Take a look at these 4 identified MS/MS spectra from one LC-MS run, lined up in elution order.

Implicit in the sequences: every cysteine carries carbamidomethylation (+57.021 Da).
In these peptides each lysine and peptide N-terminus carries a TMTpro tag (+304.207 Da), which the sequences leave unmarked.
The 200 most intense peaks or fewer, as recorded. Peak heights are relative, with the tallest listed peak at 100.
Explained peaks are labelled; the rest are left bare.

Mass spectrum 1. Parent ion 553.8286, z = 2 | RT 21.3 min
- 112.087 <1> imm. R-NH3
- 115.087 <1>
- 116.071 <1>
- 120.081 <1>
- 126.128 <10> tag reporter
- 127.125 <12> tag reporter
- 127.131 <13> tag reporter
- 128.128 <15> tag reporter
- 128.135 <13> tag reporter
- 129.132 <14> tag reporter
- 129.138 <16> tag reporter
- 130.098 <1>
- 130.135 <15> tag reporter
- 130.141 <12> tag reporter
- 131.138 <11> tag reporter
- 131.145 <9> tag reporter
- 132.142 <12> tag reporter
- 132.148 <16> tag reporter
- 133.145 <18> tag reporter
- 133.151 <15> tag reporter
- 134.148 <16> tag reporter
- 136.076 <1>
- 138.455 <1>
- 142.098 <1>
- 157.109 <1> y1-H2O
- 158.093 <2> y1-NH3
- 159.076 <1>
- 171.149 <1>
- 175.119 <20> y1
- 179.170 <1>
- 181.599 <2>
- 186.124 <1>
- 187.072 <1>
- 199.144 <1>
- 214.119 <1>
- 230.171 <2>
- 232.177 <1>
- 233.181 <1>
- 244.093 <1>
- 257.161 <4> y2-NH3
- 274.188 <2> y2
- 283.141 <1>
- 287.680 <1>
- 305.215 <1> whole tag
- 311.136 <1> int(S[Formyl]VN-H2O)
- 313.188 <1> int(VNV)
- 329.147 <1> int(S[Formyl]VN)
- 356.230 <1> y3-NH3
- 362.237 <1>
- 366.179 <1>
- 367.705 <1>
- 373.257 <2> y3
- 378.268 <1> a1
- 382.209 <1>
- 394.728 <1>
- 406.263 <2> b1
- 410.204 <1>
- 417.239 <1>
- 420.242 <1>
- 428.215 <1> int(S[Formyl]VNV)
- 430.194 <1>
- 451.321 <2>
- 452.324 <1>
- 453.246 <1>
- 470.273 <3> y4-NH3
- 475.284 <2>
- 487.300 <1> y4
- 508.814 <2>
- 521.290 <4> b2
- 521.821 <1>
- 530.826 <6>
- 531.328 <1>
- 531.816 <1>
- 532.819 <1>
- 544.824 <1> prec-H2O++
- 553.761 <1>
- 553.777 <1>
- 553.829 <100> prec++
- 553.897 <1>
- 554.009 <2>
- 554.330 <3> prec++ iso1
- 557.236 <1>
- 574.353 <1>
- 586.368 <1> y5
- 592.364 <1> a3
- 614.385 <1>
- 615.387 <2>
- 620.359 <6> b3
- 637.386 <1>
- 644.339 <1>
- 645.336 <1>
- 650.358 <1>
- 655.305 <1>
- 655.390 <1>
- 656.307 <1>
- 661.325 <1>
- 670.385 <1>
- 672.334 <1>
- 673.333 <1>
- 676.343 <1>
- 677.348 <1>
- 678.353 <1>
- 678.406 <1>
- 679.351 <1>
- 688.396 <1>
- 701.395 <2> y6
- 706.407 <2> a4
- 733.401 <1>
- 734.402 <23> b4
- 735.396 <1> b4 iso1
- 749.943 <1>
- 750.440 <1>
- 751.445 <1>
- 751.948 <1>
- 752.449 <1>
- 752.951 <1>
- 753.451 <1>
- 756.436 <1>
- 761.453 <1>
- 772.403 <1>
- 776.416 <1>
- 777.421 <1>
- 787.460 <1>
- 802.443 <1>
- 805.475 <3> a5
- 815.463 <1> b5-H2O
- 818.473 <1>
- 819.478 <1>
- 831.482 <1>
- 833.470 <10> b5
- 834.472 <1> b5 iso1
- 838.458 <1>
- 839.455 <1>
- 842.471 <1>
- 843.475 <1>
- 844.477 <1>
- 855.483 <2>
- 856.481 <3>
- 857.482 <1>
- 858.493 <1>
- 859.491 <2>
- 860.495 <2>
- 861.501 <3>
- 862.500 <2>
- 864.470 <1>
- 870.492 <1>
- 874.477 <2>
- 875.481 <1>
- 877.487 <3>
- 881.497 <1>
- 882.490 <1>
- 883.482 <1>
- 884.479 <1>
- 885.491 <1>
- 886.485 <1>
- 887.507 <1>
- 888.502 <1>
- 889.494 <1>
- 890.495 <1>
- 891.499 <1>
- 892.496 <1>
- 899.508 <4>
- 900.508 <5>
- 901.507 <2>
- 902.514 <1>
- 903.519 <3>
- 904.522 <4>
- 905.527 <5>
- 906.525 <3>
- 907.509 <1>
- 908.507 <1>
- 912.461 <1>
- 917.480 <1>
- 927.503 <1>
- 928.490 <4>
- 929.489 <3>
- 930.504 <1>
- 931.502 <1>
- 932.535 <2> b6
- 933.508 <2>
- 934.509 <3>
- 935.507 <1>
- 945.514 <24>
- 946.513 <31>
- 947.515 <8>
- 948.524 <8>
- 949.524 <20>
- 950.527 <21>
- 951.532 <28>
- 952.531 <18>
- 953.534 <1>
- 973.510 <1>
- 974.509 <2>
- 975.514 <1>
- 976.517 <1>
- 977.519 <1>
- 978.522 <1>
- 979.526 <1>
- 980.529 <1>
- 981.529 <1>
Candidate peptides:
1. TS[Formyl]VNVVR, 0.90
Calculated mass: 1105.6416 Da
Precursor error: +0.9 ppm
Bond coverage: 6 of 6
Measured neutral mass: 1105.643 Da

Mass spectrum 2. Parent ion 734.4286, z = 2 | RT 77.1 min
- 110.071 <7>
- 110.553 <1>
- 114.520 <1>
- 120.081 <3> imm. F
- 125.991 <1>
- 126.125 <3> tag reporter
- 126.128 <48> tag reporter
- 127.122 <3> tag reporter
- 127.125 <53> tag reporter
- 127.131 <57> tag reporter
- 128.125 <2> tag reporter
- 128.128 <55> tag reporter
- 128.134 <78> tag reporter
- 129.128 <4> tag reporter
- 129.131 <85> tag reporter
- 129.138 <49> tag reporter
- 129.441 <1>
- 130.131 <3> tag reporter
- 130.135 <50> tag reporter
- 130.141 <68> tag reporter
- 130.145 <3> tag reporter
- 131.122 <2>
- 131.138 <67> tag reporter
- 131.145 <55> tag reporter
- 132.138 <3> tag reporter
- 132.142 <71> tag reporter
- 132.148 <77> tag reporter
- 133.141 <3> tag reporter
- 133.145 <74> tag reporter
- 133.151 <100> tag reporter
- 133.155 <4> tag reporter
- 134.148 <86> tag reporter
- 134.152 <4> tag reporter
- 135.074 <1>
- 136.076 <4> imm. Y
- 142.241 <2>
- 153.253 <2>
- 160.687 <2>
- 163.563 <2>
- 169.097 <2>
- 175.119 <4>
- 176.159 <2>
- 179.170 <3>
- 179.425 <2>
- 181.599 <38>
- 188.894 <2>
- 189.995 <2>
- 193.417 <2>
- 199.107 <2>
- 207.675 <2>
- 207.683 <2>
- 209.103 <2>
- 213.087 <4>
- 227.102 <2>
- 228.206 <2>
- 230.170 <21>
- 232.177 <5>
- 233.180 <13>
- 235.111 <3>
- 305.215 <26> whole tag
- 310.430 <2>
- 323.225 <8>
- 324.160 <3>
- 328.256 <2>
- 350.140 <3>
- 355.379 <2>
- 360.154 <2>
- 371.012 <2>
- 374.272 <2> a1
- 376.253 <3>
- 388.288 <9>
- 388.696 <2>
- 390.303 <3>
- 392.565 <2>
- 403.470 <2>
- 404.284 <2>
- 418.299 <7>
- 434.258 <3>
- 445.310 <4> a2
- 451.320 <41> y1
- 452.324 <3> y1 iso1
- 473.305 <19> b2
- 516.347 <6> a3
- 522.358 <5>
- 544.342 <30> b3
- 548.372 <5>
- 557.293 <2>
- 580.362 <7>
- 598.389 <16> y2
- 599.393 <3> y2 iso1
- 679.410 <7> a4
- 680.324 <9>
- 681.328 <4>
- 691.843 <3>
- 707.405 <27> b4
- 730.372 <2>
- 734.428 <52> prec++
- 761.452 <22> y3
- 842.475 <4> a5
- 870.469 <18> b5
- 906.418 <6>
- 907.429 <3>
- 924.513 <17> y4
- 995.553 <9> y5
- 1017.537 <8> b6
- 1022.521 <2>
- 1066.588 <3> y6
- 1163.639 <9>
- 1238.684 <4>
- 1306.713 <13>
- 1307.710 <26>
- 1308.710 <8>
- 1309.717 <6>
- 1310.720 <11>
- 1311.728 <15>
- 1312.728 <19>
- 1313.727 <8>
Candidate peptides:
1. PAAYYFK, 0.99
Calculated mass: 1466.8419 Da
Precursor error: +0.5 ppm
Bond coverage: 6 of 6
Measured neutral mass: 1466.843 Da

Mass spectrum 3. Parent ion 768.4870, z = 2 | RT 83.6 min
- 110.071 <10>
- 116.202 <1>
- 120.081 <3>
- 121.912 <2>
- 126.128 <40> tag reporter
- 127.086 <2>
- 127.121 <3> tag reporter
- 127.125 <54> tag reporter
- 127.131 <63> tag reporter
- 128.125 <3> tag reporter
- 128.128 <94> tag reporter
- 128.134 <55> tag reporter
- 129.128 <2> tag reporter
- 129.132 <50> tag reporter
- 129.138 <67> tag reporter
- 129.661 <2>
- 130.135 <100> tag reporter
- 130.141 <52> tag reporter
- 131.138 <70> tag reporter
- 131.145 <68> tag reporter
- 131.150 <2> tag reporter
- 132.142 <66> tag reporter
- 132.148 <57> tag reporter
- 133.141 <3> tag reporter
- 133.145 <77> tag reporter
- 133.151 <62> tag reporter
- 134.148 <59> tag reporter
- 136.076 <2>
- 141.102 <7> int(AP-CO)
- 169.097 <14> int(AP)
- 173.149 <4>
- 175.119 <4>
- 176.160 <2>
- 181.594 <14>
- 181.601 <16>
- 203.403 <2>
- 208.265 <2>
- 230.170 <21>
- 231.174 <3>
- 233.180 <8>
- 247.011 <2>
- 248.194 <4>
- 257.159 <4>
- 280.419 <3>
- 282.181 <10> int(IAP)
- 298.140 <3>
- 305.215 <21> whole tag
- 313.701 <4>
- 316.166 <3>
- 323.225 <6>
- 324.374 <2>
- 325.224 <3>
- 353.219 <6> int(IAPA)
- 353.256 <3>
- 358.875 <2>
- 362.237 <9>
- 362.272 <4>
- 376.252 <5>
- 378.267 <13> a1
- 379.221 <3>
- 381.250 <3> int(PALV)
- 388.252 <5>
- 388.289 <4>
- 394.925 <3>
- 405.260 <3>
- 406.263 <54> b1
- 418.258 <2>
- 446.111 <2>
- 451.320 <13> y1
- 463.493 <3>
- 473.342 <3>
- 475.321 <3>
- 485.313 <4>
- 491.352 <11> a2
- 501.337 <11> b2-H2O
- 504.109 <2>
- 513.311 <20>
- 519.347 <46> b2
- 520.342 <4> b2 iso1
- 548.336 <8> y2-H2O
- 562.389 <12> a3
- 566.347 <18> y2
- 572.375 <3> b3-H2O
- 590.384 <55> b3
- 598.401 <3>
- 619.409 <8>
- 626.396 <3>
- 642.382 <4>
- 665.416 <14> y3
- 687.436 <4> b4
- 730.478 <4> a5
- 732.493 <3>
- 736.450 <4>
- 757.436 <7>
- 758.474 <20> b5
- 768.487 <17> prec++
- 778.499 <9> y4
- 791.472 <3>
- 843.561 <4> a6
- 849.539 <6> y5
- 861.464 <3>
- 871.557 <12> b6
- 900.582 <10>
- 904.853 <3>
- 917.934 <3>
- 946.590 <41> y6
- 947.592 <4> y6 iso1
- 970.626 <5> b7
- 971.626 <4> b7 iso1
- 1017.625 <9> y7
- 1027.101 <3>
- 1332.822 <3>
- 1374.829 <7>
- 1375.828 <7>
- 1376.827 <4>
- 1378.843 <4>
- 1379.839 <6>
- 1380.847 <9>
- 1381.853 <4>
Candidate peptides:
1. TIAPALVS[Formyl]K, 0.90
Calculated mass: 1534.9580 Da
Precursor error: +1.0 ppm
Bond coverage: 8 of 8
Measured neutral mass: 1534.959 Da

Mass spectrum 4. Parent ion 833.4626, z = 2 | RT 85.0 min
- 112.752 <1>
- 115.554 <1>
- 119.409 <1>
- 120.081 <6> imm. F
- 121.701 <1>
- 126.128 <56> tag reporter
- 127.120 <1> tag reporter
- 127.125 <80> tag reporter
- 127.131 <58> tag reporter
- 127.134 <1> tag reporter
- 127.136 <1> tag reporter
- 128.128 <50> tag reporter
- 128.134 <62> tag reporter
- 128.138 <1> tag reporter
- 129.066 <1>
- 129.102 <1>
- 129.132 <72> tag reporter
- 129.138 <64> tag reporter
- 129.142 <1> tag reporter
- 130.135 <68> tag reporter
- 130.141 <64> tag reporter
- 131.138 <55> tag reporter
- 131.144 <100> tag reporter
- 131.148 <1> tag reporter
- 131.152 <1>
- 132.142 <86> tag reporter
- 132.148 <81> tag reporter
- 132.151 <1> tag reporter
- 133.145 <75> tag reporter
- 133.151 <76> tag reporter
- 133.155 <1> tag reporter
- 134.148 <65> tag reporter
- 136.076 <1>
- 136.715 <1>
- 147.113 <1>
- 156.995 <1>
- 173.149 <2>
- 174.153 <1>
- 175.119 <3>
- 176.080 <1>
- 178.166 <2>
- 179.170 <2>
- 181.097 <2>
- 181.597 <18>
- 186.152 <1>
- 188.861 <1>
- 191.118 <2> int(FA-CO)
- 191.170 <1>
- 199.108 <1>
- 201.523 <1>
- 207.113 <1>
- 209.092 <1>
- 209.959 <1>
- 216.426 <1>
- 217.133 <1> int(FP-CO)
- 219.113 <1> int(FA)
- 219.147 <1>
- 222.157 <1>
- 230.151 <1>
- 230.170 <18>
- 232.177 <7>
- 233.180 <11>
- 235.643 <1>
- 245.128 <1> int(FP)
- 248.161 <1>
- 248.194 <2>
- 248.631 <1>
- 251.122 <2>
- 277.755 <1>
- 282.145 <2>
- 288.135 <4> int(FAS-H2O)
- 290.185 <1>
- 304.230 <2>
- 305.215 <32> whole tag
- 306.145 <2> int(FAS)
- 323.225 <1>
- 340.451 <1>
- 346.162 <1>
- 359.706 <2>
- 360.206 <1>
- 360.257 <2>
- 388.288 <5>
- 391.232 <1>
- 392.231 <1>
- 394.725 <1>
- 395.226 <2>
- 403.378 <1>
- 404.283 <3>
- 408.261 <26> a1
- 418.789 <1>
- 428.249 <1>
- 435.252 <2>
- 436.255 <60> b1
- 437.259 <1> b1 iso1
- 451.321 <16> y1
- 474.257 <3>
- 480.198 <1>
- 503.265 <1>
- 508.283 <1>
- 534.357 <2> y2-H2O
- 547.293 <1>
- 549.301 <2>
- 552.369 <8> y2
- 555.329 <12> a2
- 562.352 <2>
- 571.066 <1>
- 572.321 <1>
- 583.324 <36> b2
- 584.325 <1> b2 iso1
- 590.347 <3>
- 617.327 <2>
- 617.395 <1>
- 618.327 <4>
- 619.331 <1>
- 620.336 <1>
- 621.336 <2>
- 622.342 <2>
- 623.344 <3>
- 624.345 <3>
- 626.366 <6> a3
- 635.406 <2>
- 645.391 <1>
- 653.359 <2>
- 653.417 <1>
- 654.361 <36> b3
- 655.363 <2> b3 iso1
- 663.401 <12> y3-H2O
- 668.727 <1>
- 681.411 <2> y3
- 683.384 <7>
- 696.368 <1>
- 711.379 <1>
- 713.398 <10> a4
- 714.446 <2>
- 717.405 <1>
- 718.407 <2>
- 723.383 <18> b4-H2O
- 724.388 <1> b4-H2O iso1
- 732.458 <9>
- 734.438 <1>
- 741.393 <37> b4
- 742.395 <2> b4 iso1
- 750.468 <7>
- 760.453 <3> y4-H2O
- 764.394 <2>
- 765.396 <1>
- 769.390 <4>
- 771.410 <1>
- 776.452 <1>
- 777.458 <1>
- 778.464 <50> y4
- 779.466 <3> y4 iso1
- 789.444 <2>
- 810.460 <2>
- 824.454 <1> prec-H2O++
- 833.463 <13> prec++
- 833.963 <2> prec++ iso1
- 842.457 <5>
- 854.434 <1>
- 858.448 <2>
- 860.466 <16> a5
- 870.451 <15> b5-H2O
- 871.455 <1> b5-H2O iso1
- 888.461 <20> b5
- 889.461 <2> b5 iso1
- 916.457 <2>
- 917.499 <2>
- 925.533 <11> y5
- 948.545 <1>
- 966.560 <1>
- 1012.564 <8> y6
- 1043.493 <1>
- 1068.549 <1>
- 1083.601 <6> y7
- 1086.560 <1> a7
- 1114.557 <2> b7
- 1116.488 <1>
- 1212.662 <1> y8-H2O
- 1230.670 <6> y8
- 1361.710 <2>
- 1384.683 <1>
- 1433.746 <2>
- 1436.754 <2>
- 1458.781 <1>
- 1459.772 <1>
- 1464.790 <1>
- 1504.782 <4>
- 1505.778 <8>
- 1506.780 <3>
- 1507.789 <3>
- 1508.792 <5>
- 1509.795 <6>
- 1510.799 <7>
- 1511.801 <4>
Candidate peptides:
1. MFASFPT[Formyl]TK, 0.85
Calculated mass: 1664.9093 Da
Precursor error: +0.8 ppm
Bond coverage: 8 of 8
Measured neutral mass: 1664.911 Da

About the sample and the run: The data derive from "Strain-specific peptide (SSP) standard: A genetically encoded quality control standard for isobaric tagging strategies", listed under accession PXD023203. This one is from Mus musculus. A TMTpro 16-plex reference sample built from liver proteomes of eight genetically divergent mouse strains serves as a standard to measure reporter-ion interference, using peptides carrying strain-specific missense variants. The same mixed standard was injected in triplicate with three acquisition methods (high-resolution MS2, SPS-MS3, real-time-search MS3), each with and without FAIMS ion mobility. Mouse liver proteins digested with trypsin, peptides labelled with TMTpro 16-plex, pooled 1:1 across channels, C18 SPE; Orbitrap Eclipse LC-MS with hrMS2, SPS-MS3 or RTS-MS3 acquisition, with or without FAIMS. Sample conditions: material: liver; mixed channels: liver from 8 mouse strains (129S1/SvImJ, A/J, C57BL/6J, CAST/EiJ, NOD/ShiLtJ, NZO/HlLtJ, PWK/PhJ, WSB/EiJ). Enzyme: trypsin. Instrument used: Orbitrap Eclipse. Fragmentation used: HCD.